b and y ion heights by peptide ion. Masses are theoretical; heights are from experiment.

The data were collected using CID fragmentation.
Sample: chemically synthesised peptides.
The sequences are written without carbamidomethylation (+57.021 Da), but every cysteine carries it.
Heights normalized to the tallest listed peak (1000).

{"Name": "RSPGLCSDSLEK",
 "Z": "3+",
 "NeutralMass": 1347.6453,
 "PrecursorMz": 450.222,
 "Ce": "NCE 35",
 "peakList": [[147.113, 40, "y1"], [171.100, 10, "b3²⁺"], [199.611, 20, "b4²⁺"], [244.140, 30, "b2"], [256.153, 200, "b5²⁺"], [276.155, 50, "y2"], [336.168, 1000, "b6²⁺"], [339.669, 130, "y6²⁺"], [341.193, 20, "b3"], [379.684, 110, "b7²⁺"], [389.239, 30, "y3"], [398.215, 290, "b4"], [419.684, 490, "y7²⁺"], [437.198, 70, "b8²⁺"], [476.271, 80, "y4"], [480.714, 30, "b9²⁺"], [511.299, 460, "b5"], [537.256, 120, "b10²⁺"], [553.263, 20, "y10²⁺"], [591.298, 120, "y5"], [596.779, 30, "y11²⁺"], [601.777, 270, "b11²⁺"], [671.329, 70, "b6"], [678.330, 680, "y6"], [838.361, 160, "y7"]]}

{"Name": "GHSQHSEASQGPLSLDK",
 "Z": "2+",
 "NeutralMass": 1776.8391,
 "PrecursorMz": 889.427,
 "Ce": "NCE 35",
 "peakList": [[262.140, 18, "y2"], [282.120, 36, "b3"], [375.224, 91, "y3"], [410.178, 55, "b4"], [462.256, 218, "y4"], [547.237, 236, "b5"], [553.734, 55, "b11²⁺"], [575.340, 18, "y5"], [602.260, 36, "b12²⁺"], [616.312, 73, "y12²⁺"], [634.269, 164, "b6"], [658.803, 109, "b13²⁺"], [672.393, 255, "y6"], [684.841, 218, "y13²⁺"], [702.319, 218, "b14²⁺"], [729.414, 563, "y7"], [748.871, 109, "y14²⁺"], [758.861, 182, "b15²⁺"], [763.312, 255, "b7"], [792.387, 655, "y15²⁺"], [816.374, 1000, "b16²⁺"], [834.349, 382, "b8"], [857.473, 236, "y8"], [860.916, 182, "y16²⁺"], [921.381, 127, "b9"], [944.505, 436, "y9"], [1015.542, 491, "y10"], [1049.439, 400, "b10"], [1106.461, 327, "b11"], [1144.584, 291, "y11"], [1231.616, 764, "y12"], [1316.598, 273, "b13"], [1368.675, 491, "y13"], [1403.630, 109, "b14"], [1496.734, 146, "y14"], [1516.714, 109, "b15"], [1583.766, 127, "y15"], [1631.741, 36, "b16"]]}

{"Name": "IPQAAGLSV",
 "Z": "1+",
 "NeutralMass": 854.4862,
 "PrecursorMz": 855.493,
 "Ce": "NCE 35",
 "peakList": [[339.203, 50, "b3"], [410.240, 120, "b4"], [446.261, 20, "y5"], [481.277, 220, "b5"], [517.298, 40, "y6"], [538.298, 570, "b6"], [645.357, 80, "y7"], [651.382, 1000, "b7"], [738.414, 290, "b8"], [742.409, 240, "y8"]]}

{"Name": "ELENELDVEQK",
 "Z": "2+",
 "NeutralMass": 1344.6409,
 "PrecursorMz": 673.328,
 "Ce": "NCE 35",
 "peakList": [[243.134, 50, "b2"], [275.171, 150, "y2"], [372.177, 50, "b3"], [404.214, 540, "y3"], [486.219, 80, "b4"], [487.743, 70, "y8²⁺"], [503.282, 380, "y4"], [552.264, 130, "y9²⁺"], [608.806, 60, "y10²⁺"], [615.262, 170, "b5"], [618.309, 1000, "y5"], [728.346, 90, "b6"], [731.393, 900, "y6"], [843.373, 130, "b7"], [860.436, 270, "y7"], [942.441, 220, "b8"], [974.479, 360, "y8"], [1071.484, 170, "b9"], [1103.521, 230, "y9"], [1199.543, 80, "b10"]]}